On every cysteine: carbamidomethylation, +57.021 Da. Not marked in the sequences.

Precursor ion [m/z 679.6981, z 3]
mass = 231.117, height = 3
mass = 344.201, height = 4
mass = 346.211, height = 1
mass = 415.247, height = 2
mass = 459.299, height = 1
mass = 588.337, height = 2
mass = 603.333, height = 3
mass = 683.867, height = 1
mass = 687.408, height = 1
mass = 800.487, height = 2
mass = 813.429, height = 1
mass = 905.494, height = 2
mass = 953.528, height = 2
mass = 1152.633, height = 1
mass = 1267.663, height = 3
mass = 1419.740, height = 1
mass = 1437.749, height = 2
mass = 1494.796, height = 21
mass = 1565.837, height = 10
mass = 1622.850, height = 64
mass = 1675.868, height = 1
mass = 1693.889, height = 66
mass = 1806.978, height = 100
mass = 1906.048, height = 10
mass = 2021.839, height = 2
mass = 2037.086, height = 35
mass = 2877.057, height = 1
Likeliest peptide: MVIAGAGAVDHSQLVELAQK
Confidence in the match: 99%
Modifications: none | Calculated mass: 2036.0725 Da | Error: +0.0 ppm | Explained intensity: 96% | Bonds covered: 14 of 19 | Neutral mass: 2036.072 Da | Residues whose order the peaks leave open: G7-A8, H11-Q13, A18-K20
Peaks accounted for: y3 = 346.211, y4 = 459.299, y5 = 588.337, y6 = 687.408, y7 = 800.487, y10 = 1152.633, y11 = 1267.663, y12++ = 683.867, y14 = 1494.796, y15 = 1565.837, y16 = 1622.850, y17 = 1693.889, y18 = 1806.978, y19 = 1906.048, y19++ = 953.528, b2 = 231.117, b3 = 344.201, y13-H2O = 1419.740, y17-H2O = 1675.868, parent = 2037.086

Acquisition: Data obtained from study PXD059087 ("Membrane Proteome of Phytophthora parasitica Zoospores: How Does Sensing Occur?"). Species sampled: Phytophthora nicotianae. Sample details: material: zoospore flagella membrane fraction; time: zoospore stage; medium: V8 liquid medium, then 2% water agar for 7 days, zoospores released in water; extract: membrane-enriched (Mem-PER), SDS-PAGE gel band in-gel tryptic digest. Proteins were digested with trypsin. Source instrument: timsTOF Pro.